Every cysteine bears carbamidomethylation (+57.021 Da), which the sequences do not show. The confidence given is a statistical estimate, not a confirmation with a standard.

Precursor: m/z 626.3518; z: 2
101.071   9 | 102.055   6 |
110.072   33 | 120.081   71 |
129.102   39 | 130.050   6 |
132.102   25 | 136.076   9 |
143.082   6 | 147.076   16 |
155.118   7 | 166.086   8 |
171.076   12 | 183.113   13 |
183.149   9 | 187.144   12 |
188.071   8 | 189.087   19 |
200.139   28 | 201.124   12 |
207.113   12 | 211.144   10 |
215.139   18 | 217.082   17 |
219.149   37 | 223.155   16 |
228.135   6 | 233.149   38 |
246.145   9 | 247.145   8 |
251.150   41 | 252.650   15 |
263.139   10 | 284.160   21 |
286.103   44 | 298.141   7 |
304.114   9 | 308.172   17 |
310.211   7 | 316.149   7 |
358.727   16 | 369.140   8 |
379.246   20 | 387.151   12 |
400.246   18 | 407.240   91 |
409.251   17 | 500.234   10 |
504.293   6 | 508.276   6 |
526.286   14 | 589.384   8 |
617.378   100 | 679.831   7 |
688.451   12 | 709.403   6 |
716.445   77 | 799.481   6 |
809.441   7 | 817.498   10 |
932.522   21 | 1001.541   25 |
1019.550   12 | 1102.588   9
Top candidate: HLGVPIVTDSTL (prob. 0.99)
PTMs: none
Theoretical neutral mass: 1250.6871 Da
Error: +1.6 ppm
Bond coverage: 10 of 11
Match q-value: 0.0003
From protein: Syntaxin-binding protein 1 (STXBP1, P61764)
Precursor neutral mass: 1250.689 Da
Order not shown by the fragments: H1-L2
What each peak is: 617.378 (b6), 407.240 (b4), 716.445 (b7), 286.103 (internal-TDS-H2O), 251.150 (b2), 233.149 (y2), 110.072 (immonium H), 132.102 (y1), 932.522 (b9), 379.246 (a4), 189.087 (internal-ST), 215.139 (y2-H2O), 400.246 (b8-H2O++), 308.172 (b3), 409.251 (b8++), 217.082 (internal-TD), 358.727 (b7++), 223.155 (a2), 526.286 (internal-PIVTD), 183.113 (internal-VT-H2O), 171.076 (internal-ST-H2O), 201.124 (internal-VT), 688.451 (a7), 1019.550 (b10), 211.144 (internal-PI), 817.498 (b8), 183.149 (internal-PI-CO), 304.114 (internal-TDS), 1102.588 (b11-H2O), 589.384 (a6), 298.141 (internal-VTD-H2O), 316.149 (internal-VTD), 310.211 (internal-VPI), 799.481 (b8-H2O), 504.293 (b5)

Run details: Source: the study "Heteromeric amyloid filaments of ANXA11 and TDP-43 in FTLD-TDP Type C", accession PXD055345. The sample was sourced from Homo sapiens. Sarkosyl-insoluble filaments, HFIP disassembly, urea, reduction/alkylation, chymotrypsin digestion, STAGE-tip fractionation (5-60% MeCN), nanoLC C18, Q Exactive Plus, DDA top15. Sample conditions: material: prefrontal cortex, sarkosyl-insoluble filament extract; clinical group: FTLD-TDP type C; extract: sarkosyl-insoluble, chymotrypsin digest; fraction: 3. The proteins were cleaved with chymotrypsin. How were the spectra acquired? On Q Exactive Plus, using HCD.